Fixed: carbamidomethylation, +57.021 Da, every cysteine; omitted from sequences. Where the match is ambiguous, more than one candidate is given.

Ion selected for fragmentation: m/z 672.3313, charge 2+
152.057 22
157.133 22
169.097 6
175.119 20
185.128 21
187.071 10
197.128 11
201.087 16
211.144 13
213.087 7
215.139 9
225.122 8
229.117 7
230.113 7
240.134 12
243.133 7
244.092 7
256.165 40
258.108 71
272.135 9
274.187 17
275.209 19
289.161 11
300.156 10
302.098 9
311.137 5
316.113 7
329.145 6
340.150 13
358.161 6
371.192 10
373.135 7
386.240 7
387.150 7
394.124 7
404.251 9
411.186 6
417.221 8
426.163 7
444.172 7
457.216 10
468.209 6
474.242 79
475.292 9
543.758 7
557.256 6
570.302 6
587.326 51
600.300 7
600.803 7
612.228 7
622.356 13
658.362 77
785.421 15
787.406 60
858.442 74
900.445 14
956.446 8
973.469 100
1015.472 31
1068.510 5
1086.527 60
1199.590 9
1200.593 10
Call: GAELDAEALGQNR (prob. 0.99)
Modified residues: none | Formula: C54H90N18O22 | Error: +0.3 ppm | Share of listed intensity explained: 65% | Cleavages seen: 10 of 12 | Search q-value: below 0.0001 | Protein match: NAD-dependent epimerase/dehydratase domain-containing protein (SPO2421, Q5LQR7) | Organism: Ruegeria pomeroyi | Precursor neutral mass: 1342.648 Da
What each peak is: AL-28 internal at 157.133 | y1 at 175.119 | AL internal at 185.128 | DA internal at 187.071 | AE internal at 201.087 | EL-28 internal at 215.139 | EL-18 internal at 225.122 | LD internal at 229.117 | a3 at 230.113 | EL internal at 243.133 | b3 at 258.108 | y2-17 at 272.135 | y2 at 289.161 | LDA internal at 300.156 | DAE internal at 316.113 | ELD-18 internal at 340.150 | ELD internal at 358.161 | b4 at 371.192 | DAEA internal at 387.150 | y3 at 417.221 | y4-17 at 457.216 | b5-18 at 468.209 | y4 at 474.242 | b6 at 557.256 | y5-17 at 570.302 | y5 at 587.326 | y6 at 658.362 | y7 at 787.406 | y8 at 858.442 | y9-17 at 956.446 | y9 at 973.469
Probable second peptide in the scan: AALADDYFAEKK/2 at m/z 671.34, with b3 at 256.165 | y2 at 275.209 | y3 at 404.251 | y5 at 622.356 | y6 at 785.421 | y7 at 900.445 | y8 at 1015.472 | y10 at 1199.590

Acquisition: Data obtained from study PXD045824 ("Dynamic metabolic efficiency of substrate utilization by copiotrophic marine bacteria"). The study covers Alteromonas macleodii and Ruegeria pomeroyi DSS-3. The sample: strain: DSS-3; material: cells; medium: glucose + acetate. Enzymatic digestion was performed using trypsin. Data acquired on Orbitrap Fusion.